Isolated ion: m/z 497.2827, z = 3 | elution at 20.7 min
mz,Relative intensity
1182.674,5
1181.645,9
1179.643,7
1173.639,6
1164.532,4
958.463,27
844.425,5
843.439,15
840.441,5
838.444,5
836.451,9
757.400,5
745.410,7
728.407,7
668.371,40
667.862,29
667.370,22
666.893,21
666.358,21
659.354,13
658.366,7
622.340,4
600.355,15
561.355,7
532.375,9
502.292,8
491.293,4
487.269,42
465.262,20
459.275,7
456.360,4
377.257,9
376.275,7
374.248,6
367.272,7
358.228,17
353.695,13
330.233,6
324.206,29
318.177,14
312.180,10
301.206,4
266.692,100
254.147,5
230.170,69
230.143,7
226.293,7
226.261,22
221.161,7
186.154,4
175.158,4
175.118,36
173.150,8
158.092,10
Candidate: (tmt)-QELQDDK(tmt)R
Posterior probability: 99%
Mods: a TMT 6/10/11-plex tag on the N-terminus and a TMT 6/10/11-plex tag on K7 | Molecular formula: C57[13C]8H110N16[15N]2O21 | Precursor error: -2.6 ppm | Explained intensity: 52% | From protein: Nucleoprotein TPR (TPR, P12270) | Location: 1016-1023 | Species: Homo sapiens
Marked peaks:
158.09 → y1-NH3
175.12 → y1
230.17 → intact tag
266.69 → y2^2
324.21 → y3^2
330.23 → a1
358.23 → b1
459.28 → a2
487.27 → b2
502.29 → y6^2
532.38 → y2
600.36 → b3
658.37 → b7^2
728.41 → b4
745.41 → y4-NH3
843.44 → b5
958.46 → b6

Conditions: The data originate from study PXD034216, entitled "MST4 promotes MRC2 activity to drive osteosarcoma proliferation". The origin of the sample is Homo sapiens. Digestion protease: trypsin. Which instrument and fragmentation? Orbitrap Fusion and HCD.